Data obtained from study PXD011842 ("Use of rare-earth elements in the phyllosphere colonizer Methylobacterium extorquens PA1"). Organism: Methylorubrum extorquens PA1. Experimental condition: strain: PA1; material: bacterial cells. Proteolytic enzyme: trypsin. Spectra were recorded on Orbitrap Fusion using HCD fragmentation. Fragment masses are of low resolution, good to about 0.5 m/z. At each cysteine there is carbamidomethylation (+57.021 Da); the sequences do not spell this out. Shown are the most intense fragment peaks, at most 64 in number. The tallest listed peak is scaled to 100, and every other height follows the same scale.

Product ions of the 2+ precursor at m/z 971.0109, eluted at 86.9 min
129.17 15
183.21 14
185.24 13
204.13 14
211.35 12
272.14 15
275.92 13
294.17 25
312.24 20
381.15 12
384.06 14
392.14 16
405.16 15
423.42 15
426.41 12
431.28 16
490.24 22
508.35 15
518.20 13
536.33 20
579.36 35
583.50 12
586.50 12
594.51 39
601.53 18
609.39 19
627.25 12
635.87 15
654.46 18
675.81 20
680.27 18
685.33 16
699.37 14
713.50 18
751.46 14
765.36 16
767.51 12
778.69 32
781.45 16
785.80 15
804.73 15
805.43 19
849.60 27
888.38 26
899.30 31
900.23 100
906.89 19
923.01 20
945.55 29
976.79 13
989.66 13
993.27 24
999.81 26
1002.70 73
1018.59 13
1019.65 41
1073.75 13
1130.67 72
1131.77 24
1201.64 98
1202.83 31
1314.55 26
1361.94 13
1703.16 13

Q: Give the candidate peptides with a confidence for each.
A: ADEPLTIAGAGGPIVADAFR (0.99)

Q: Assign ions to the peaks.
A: y4-H2O at 490.24 | y4 or b5-H2O at 508.35 | y5 at 579.36 | y13^2 at 601.53 | b6-H2O at 609.39 | b6 at 627.25 | y8 at 888.38 | y9 at 945.55 | y10 at 1002.70 | y11 at 1073.75 | y12 at 1130.67 | y12 13C at 1131.77 | y13 at 1201.64 | y13 13C at 1202.83

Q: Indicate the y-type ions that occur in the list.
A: y5, y8, y9, y10, y11, y12 and y13.

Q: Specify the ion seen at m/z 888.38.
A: The annotation at m/z 888.38 is y8, which stands for the last 8 residues (PIVADAFR), charge 1+.